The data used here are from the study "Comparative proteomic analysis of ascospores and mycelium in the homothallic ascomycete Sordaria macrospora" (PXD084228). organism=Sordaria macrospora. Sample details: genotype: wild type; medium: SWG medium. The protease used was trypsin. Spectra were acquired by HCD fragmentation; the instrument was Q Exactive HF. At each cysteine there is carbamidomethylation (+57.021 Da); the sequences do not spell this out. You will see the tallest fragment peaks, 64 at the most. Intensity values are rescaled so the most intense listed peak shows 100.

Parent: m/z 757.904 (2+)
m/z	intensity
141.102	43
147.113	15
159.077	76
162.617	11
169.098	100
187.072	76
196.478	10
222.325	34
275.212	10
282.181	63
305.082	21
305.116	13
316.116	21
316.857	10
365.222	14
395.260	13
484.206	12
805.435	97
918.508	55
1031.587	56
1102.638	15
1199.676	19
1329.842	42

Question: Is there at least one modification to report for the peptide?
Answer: No, none.

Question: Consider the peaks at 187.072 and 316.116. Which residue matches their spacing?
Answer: Measured gap 129.044 versus residue mass 129.043: a match to glutamate (E).

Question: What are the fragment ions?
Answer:
y1 +K 147.11
y7 805.44
y8 +I 918.51
y9 +L 1031.59
y10 +A 1102.64
y11 +P 1199.68
b2 +DA 187.07
b3 +E 316.12
b5 +PA 484.21
a2 159.08
int. PA-CO 141.10
int. PA 169.10
int. PAL 282.18

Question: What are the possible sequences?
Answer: DAEPALISEIETVK
Confidence in the match: very strong

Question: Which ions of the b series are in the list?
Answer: b2, b3 and b5.

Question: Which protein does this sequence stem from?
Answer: Pre-mRNA-splicing factor (SMACR_02141, A0A8S8ZTB4), residues 766 to 779.

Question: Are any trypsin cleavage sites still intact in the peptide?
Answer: None were missed.

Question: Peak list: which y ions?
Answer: y1, y7, y8, y9, y10 and y11.